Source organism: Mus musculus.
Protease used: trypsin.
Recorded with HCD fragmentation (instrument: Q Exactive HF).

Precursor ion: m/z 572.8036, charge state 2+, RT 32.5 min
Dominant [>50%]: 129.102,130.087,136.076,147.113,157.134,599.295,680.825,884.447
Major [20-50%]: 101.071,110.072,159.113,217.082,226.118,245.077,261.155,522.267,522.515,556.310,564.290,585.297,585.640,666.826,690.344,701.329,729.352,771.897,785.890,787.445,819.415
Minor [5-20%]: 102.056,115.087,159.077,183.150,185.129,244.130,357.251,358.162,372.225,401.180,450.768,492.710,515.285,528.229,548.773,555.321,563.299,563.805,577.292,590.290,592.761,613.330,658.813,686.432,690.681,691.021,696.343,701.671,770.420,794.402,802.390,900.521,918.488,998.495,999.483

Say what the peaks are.
147.113 [y1 +K], 261.155 [y2 +N], 787.445 [y7], 900.521 [y8 +I], 450.768 [y8^2+], 515.285 [y9^2+ +E], 245.077 [b2 +DE], 358.162 [b3 +I], 613.330 [b5 +VR], 884.447 [b8 +VGD], 998.495 [b9 +N], 129.102 [y1-H2O], 130.087 [y1-NH3], 244.130 [y2-NH3], 770.420 [y7-NH3], 217.082 [a2], 564.290 [prec-NH3^2+], 102.056 [immonium E]

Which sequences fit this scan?
DEIVRVGDNK (99%)

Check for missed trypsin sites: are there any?
1, on the C-terminal side of R5.

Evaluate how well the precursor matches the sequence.
A theoretical m/z of 572.8015 puts the error at +3.7 ppm.

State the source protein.
Serine/threonine-protein kinase MRCK alpha (Cdc42bpa, Q3UU96), residues 1244 to 1253.